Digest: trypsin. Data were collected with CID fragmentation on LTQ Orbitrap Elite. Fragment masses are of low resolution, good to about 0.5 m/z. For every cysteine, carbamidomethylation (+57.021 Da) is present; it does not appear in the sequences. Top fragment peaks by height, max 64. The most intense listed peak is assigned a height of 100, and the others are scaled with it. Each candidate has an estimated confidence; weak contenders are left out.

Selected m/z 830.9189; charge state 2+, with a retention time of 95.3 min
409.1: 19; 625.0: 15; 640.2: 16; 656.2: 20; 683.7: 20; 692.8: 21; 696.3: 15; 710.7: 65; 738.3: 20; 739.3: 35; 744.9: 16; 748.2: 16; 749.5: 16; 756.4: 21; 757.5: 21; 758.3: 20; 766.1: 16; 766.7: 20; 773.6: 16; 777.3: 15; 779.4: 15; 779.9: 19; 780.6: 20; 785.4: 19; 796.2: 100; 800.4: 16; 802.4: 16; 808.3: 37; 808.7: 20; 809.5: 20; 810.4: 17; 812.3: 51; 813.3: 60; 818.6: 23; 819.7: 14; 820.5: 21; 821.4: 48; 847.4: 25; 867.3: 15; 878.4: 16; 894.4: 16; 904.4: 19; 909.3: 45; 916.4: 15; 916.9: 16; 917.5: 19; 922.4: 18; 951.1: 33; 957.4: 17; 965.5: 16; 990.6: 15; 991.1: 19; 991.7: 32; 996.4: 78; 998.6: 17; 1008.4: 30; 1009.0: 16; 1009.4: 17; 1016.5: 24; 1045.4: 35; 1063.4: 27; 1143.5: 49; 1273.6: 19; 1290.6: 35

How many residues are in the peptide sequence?
15 residues long.

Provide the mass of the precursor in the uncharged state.
Taking the proton mass 1.00728 off the m/z and then multiplying by 2 gives 1659.823 Da.

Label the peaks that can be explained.
409.1 y(3)
739.3 y(6)
796.2 y(7)
909.3 y(8)
996.4 y(9)
1143.5 y(10)
1290.6 y(11)
922.4 b(9)
1273.6 y(11)-NH3
847.4 b(8)-H2O
904.4 b(9)-H2O
894.4 a(9)

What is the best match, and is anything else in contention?
#1 ASVIFFSLGNDTSFR, 0.99